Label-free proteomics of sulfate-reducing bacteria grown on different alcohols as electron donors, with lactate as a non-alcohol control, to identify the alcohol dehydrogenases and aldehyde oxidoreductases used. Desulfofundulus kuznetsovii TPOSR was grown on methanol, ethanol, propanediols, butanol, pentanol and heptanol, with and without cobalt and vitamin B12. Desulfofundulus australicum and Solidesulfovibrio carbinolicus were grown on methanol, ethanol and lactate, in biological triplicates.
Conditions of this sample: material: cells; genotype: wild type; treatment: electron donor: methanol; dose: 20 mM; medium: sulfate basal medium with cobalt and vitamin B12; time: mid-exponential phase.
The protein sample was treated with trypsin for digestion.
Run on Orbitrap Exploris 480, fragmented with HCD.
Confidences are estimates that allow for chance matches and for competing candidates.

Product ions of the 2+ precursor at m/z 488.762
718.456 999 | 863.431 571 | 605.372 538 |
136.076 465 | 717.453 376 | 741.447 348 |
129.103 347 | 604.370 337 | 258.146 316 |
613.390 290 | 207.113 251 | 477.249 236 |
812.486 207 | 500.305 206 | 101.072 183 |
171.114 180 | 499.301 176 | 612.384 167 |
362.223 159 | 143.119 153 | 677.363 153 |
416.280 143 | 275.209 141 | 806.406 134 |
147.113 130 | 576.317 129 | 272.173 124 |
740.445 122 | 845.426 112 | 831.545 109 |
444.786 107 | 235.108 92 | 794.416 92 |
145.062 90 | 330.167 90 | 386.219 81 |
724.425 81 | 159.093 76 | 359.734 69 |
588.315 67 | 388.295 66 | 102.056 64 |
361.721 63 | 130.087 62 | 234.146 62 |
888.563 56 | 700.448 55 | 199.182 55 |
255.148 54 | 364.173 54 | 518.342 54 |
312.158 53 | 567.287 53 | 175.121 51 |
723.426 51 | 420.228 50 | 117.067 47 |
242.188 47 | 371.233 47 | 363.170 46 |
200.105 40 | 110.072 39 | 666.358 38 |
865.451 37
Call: LGETVGWSK
Conf.: 0.99
Runners-up: none found
Modifications: none
Molecular formula: C44H69N11O14
Calculated mass: 975.5025 Da
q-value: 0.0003
Protein: NAD(P)/FAD-dependent oxidoreductase (C3Y92_04505, A0A4P6HHE8)
Position in protein: 378-386
Fragment annotation:
imm. E 102.056
y(1)-18 129.103
y(1)-17 130.087
a(2) 143.119
y(1) 147.113
imm. W 159.093
b(2) 171.114
y(2) 234.146
internal-TVG 258.146
internal-ETV-18 312.158
internal-ETV 330.167
y(3) 420.228
y(4) 477.249
y(5) 576.317
y(6) 677.363
y(7) 806.406
y(8)-18 845.426
y(8) 863.431
Likely interfering peptide: YAQLLNPR [z=2] - y(1) 175.121, b(2) 235.108, y(2) 272.173, b(3) 363.170, y(3) 386.219, y(4) 499.301, y(5) 612.384, y(6) 740.445